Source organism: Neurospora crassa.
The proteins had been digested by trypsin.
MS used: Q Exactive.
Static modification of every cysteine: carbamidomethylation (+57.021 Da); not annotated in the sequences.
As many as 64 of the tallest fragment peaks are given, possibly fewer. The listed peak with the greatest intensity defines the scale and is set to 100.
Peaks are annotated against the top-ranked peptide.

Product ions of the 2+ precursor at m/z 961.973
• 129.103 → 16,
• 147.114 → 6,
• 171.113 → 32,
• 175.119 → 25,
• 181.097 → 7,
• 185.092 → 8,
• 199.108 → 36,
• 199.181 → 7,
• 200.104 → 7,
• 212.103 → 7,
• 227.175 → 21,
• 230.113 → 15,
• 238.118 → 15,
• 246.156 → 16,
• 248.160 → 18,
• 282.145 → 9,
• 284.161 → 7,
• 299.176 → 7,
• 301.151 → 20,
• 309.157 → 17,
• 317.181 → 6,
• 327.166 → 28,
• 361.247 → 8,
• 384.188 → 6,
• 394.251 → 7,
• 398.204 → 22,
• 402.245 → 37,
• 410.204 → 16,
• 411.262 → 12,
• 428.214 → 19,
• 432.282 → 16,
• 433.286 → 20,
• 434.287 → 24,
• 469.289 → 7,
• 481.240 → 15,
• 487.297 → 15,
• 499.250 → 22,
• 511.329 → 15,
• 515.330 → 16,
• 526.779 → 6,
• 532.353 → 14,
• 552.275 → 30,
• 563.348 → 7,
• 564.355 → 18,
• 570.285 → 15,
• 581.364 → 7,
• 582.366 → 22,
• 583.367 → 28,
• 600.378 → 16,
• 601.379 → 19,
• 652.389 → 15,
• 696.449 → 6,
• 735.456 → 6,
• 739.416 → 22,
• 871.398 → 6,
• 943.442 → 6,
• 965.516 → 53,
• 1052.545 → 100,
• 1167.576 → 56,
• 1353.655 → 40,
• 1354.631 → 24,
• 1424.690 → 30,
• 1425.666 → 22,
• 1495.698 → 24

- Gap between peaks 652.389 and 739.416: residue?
  The residue mass of serine (S) is 87.032, which matches the gap of 87.027.

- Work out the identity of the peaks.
  175.119 is y_1, 246.156 is y_2, 402.245 is y_4, 515.330 is y_5, 652.389 is y_6, 739.416 is y_7, 965.516 is y_9, 1052.545 is y_10, 526.779 is y_10(2+), 1167.576 is y_11, 1353.655 is y_12, 1424.690 is y_13, 199.108 is b_2, 428.214 is b_4, 499.250 is b_5, 570.285 is b_6, 871.398 is b_8, 181.097 is b_2-H2O, 282.145 is b_3-H2O, 410.204 is b_4-H2O, 481.240 is b_5-H2O, 552.275 is b_6-H2O, 171.113 is a_2, 185.092 is internal SP, 200.104 is internal QA, 212.103 is internal TQ-H2O, 230.113 is internal TQ, 301.151 is internal TQA, 309.157 is internal PTQ-H2O, 327.166 is internal PTQ, 398.204 is internal PTQA

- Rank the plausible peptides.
  1. TPTQAAWDSPESHIGVAR - high

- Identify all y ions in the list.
  y1, y2, y4, y5, y6, y7, y9, y10, y11, y12 and y13.

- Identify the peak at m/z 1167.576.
  At m/z 1167.576 the ion is y_11, which denotes the last 11 residues (DSPESHIGVAR), charge 1+.

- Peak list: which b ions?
  b2, b4, b5, b6 and b8.

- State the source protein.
  Cystathionine beta-synthase (NCU08216, Q7S3M7), residues 131 to 148.